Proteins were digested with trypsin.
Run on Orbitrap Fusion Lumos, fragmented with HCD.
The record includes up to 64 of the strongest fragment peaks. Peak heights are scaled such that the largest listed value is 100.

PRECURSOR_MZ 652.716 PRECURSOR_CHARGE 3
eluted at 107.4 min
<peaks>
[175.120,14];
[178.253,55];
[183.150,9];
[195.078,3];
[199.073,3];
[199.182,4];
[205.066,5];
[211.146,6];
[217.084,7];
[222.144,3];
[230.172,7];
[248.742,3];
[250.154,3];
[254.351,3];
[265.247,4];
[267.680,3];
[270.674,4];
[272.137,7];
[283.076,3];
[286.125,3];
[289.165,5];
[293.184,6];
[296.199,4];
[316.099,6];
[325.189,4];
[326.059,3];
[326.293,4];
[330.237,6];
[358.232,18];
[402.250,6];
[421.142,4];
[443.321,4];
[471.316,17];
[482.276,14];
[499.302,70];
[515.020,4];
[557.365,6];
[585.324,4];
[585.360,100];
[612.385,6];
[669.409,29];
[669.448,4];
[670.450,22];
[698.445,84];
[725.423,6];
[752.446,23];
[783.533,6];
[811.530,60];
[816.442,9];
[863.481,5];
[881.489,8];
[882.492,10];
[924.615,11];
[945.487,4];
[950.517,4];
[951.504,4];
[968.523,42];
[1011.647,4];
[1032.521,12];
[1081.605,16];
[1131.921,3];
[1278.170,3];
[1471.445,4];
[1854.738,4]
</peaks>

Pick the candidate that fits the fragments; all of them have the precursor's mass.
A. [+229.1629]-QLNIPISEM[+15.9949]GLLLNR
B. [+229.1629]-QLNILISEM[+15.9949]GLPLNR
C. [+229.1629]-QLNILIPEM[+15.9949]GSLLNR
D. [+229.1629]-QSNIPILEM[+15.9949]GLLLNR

Answer: B

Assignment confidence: 99%
Assignments:
  175.120 y1
  289.165 y2
  402.250 y3
  499.302 y4
  250.154 y4++
  612.385 y5
  669.409 y6
  816.442 y7
  945.487 y8
  1032.521 y9
  358.232 b1
  471.316 b2
  585.360 b3
  698.445 b4
  811.530 b5
  924.615 b6
  1011.647 b7
  272.137 y2-NH3
  482.276 y4-NH3
  752.446 y7-CH4SO
  881.489 y8-CH4SO
  968.523 y9-CH4SO
  1081.605 y10-CH4SO
  330.237 a1
  443.321 a2
  557.365 a3
  670.450 a4
  783.533 a5
  183.150 internal LP-CO
  199.073 internal SE-H2O
  205.066 internal M[+15.9949]G
  211.146 internal LP
  217.084 internal SE
  325.189 internal PLN
  421.142 internal SEM[+15.9949]G
  230.172 whole tag